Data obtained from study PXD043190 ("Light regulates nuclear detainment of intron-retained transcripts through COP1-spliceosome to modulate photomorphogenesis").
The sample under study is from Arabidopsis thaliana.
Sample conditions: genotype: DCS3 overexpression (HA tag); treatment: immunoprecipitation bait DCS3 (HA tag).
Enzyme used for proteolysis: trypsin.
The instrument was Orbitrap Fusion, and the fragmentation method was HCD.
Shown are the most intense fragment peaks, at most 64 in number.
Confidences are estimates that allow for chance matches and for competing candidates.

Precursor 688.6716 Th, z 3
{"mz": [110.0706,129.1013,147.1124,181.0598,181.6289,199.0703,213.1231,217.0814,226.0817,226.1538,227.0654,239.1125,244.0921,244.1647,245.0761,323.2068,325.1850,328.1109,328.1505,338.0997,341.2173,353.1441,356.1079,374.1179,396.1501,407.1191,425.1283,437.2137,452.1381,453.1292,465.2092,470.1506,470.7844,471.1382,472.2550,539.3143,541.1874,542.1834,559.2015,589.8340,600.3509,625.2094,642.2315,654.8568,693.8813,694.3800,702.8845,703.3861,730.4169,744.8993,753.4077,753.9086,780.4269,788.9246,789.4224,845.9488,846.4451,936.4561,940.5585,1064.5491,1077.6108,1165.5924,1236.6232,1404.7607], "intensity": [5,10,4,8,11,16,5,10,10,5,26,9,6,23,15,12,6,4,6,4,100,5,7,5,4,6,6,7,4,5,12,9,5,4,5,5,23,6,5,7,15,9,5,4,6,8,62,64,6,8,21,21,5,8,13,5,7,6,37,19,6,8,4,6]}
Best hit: EDENATPETHPINFKPPK [secure]
Modified residues: none | Calculated monoisotopic mass: 2062.9960 Da | Explained intensity: 81% | Bonds covered: 12 of 17 | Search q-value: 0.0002 | Precursor neutral mass: 2062.993 Da
Fragment matches:
147.1124  y1
244.1647  y2
341.2173  y3
730.4169  y6
940.5585  y8
470.7844  y8²⁺
1077.6108  y9
539.3143  y9²⁺
589.8340  y10²⁺
1404.7607  y12
702.8845  y12²⁺
753.4077  y13²⁺
788.9246  y14²⁺
845.9488  y15²⁺
245.0761  b2
374.1179  b3
559.2015  b5
129.1013  y1-H2O
226.1538  y2-H2O
323.2068  y3-H2O
693.8813  y12-H2O²⁺
744.8993  y13-NH3²⁺
227.0654  b2-H2O
356.1079  b3-H2O
470.1506  b4-H2O
471.1382  b4-NH3
541.1874  b5-H2O
642.2315  b6-H2O
217.0814  a2
226.0817  int EN-H2O
239.1125  int TH
244.0921  int EN
325.1850  int PIN
328.1505  int TPE
465.2092  int PETH
472.2550  int PINF
600.3509  int PINFK
110.0706  imm H
694.3800  y12-H2O²⁺ iso1
703.3861  y12²⁺ iso1
753.9086  y13²⁺ iso1
789.4224  y14²⁺ iso1
846.4451  y15²⁺ iso1